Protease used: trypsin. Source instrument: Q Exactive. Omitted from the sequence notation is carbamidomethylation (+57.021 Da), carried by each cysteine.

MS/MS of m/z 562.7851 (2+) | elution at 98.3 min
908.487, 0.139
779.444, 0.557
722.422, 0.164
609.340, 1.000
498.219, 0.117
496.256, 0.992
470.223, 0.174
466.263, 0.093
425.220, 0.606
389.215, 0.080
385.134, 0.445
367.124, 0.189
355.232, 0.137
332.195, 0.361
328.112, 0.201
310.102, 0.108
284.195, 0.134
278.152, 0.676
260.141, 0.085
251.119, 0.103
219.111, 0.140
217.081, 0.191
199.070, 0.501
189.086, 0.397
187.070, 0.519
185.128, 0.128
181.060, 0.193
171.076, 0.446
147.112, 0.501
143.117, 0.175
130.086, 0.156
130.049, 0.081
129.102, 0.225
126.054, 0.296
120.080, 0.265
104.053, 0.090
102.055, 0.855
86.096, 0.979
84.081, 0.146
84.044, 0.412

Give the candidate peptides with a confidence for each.
ESEGIIAFMK
P(correct): 99%

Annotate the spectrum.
{"Imm-E-H2O": 84.04, "Imm-K-NH3": 84.08, "Imm-L/I": 86.10, "a1": 102.06, "Imm-M": 104.05, "Imm-F": 120.08, "y1-H2O": 129.10, "y1-NH3": 130.09, "y1": 147.11, "internal-IA": 185.13, "internal-EG": 187.07, "a2": 189.09, "b2-H2O": 199.07, "b2": 217.08, "internal-AF": 219.11, "y2-H2O": 260.14, "y2": 278.15, "internal-GII": 284.20, "b3-H2O": 328.11, "internal-IAF": 332.20, "internal-GIIA": 355.23, "b4-H2O": 385.13, "y3": 425.22, "y4": 496.26, "b5-H2O": 498.22, "y5": 609.34, "y6": 722.42, "y7": 779.44, "y8": 908.49}

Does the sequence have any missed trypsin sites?
Missed cleavages: none.

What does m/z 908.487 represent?
Assignment for m/z 908.487: y8, i.e. the last 8 residues (EGIIAFMK), charge 1+.

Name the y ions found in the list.
y1, y2, y3, y4, y5, y6, y7 and y8.

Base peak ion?
m/z 609.340 is identified as y5, representing the last 5 residues (IAFMK), charge 1+.